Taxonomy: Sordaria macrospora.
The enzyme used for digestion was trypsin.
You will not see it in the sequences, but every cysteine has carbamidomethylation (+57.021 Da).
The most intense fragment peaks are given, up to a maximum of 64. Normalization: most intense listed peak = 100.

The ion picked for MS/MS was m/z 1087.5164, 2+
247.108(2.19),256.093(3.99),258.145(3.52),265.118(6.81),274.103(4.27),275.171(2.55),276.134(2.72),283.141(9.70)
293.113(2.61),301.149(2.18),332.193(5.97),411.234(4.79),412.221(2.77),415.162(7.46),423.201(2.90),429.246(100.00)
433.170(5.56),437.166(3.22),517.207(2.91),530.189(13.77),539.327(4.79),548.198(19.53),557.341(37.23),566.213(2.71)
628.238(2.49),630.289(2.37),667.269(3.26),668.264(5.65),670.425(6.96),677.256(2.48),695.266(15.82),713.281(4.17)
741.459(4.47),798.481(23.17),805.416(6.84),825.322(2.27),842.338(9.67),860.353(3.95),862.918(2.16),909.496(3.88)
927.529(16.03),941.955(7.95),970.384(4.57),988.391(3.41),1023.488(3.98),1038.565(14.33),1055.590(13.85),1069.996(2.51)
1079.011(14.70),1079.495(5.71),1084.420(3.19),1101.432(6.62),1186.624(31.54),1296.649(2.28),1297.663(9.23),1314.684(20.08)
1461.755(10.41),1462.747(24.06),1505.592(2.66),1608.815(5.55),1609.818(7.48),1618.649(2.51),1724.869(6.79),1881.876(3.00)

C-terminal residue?
It is lysine (K).

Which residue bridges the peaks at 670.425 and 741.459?
Taking the difference yields 71.034, in agreement with alanine (A), residue mass 71.037.

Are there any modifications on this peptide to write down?
No, none to report.

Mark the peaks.
  275.171 y2
  332.193 y3
  429.246 y4
  557.341 y5
  670.425 y6
  741.459 y7
  798.481 y8
  927.529 y9
  1055.590 y10
  1186.624 y11
  1314.684 y12
  1461.755 y13
  1608.815 y14
  293.113 b2
  566.213 b5
  713.281 b6
  860.353 b7
  988.391 b8
  258.145 y2-NH3
  411.234 y4-H2O
  412.221 y4-NH3
  1038.565 y10-NH3
  1296.649 y12-H2O
  1297.663 y12-NH3
  433.170 b4-H2O
  548.198 b5-H2O
  695.266 b6-H2O
  842.338 b7-H2O
  970.384 b8-H2O
  1101.432 b9-H2O
  1881.876 b17-H2O
  265.118 a2
  1079.011 precursor-NH3++
  256.093 int GTD-H2O
  274.103 int GTD
  276.134 int FQ
  283.141 int PGQ
  423.201 int FFQ
  437.166 int YGTD
  517.207 int QMQE
  1609.818 y14 13C

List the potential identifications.
EYGTDFFQMQEGAIKPGQK (0.99)

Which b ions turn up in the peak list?
b2, b5, b6, b7 and b8.

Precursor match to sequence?
Computed m/z 1087.5148, giving +1.5 ppm error.

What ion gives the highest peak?
The ion at m/z 429.246 is y4, corresponding to the last 4 residues (PGQK), charge 1+.